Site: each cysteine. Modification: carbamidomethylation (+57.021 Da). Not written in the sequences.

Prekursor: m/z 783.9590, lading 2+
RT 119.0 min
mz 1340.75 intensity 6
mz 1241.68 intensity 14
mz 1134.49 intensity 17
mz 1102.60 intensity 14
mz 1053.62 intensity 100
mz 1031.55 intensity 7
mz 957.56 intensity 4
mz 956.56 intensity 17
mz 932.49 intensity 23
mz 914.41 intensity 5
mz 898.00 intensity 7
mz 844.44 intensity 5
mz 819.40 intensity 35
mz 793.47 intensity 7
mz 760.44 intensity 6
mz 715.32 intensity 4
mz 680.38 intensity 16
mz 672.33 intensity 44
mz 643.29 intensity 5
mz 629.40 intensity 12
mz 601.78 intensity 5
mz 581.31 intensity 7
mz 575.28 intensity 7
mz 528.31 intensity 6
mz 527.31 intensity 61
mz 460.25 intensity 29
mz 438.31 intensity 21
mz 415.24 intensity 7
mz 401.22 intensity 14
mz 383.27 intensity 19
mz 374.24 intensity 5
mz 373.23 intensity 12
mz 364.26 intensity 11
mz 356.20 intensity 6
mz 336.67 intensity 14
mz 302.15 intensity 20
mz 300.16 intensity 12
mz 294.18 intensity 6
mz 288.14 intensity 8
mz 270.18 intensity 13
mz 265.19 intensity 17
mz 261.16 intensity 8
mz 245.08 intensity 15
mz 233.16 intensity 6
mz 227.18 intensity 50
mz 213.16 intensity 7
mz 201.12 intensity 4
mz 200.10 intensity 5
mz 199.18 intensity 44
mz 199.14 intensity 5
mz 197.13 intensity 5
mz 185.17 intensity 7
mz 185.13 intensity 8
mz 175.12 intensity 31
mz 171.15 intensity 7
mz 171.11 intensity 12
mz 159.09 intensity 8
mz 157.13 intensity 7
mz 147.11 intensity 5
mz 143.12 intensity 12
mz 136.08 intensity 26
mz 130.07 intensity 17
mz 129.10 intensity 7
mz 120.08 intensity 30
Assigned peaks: 129.10 [y1-18], 147.11 [y1], 199.18 [a2], 227.18 [b2], 261.16 [y2], 270.18 [internal-LVG], 288.14 [internal-VGM], 294.18 [internal-PPV], 374.24 [y3], 383.27 [b4], 401.22 [internal-LVGM], 527.31 [y10^2], 581.31 [internal-PPVMGV], 629.40 [y6], 760.44 [y7], 956.56 [y9], 1053.62 [y10], 1241.68 [y12], 1340.75 [y13]
Proposed peptide: LLVGMPPVMGVVLNK [high, 99%]
PTMs: none | Chemical formula: C72H127N17O17S2 | Theoretical neutral mass: 1565.9037 Da | Bonds covered: 10 of 14 | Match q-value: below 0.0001 | From protein: ATPases involved in chromosome partitioning-like protein (Pden_0845, A1B0B3) | Precursor neutral mass: 1565.903 Da
Likely also present: AGAQEWAAEYGIAVIFPDTSPR, 3+, precursor 783.72. Ions: 175.12 [y1], 200.10 [b3], 460.25 [y4], 575.28 [y5], 643.29 [b6], 672.33 [y6], 819.40 [y7], 914.41 [b9], 932.49 [y8], 1031.55 [y9], 1102.60 [y10], 1134.49 [b11]

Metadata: Organism: Paracoccus denitrificans PD1222. Recorded for this sample: strain: PD1222; material: cells; time: mid-exponential phase; extract: SDS lysate, tryptic peptides (SP3). Proteins were digested with trypsin. The spectra were recorded on Q Exactive.